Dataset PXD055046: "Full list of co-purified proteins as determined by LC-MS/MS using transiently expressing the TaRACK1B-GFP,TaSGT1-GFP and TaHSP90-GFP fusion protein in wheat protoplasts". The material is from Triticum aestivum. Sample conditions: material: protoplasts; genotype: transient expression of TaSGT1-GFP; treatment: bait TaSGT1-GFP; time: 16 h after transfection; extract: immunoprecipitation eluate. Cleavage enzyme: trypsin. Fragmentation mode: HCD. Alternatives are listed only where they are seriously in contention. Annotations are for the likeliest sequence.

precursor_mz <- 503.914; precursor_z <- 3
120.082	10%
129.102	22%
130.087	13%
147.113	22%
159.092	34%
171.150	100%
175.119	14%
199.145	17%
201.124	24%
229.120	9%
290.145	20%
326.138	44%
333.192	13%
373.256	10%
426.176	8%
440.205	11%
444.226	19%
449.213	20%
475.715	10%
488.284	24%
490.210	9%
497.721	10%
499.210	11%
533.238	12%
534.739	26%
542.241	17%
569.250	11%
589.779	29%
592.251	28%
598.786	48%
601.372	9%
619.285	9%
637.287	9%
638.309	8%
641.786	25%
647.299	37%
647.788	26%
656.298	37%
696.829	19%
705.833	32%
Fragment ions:
m/z 129.102: y1-H2O
m/z 130.087: y1-NH3
m/z 147.113: y1
m/z 159.092: imm. W
m/z 171.150: a2
m/z 199.145: b2
m/z 201.124: int(DL-CO)
m/z 229.120: int(DL)
m/z 333.192: y2
m/z 444.226: y3-NH3
m/z 497.721: y8-H2O++
m/z 533.238: y9-H2O++
m/z 542.241: y9++
m/z 589.779: y10-H2O++
m/z 598.786: y10++
m/z 647.299: y11-H2O++
m/z 647.788: y11-NH3++
m/z 656.298: y11++
m/z 696.829: y12-H2O++
m/z 705.833: y12++
Likeliest peptide: VVDLADIVADQWK with a calcium ion in place of two protons (+37.947 Da); the site is not settled
Estimated probability: 90%
Protein's organism: Triticum aestivum; Precursor neutral mass: 1508.720 Da